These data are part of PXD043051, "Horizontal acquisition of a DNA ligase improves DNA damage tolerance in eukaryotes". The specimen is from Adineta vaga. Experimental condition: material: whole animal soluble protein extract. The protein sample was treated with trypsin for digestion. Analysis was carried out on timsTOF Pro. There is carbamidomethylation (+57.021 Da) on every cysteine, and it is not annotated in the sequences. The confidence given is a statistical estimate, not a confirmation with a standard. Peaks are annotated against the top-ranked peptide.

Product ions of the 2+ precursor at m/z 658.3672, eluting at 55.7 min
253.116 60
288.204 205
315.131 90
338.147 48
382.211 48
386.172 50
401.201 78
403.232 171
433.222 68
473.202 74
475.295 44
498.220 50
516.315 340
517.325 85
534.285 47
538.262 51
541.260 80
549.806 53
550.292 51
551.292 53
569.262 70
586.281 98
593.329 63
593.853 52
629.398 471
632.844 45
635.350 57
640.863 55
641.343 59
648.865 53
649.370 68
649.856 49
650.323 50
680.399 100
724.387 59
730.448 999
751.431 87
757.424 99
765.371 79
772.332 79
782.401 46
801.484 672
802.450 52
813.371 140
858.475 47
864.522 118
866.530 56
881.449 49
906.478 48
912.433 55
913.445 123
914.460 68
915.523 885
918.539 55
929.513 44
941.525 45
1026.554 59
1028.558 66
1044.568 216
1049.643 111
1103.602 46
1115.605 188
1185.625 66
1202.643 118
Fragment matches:
288.204	y2
403.232	y3
516.315	y4
629.398	y5
730.448	y6
801.484	y7
915.523	y8
1044.568	y9
1115.605	y10
1202.643	y11
401.201	b4
586.281	b6
1026.554	y9-H2O
1185.625	y11-NH3
498.220	b5-NH3
569.262	b6-NH3
782.401	b8-H2O
649.856	parent-NH3^2
315.131	int. AEN
Peptide call: LSAENATLLDIR
Confidence in the match: very strong, 99%
Other possibilities: n/a
Modified residues: none
Theoretical neutral mass: 1314.7143 Da
Observed mass: 1314.720 Da
Order not shown by the fragments: I11-R12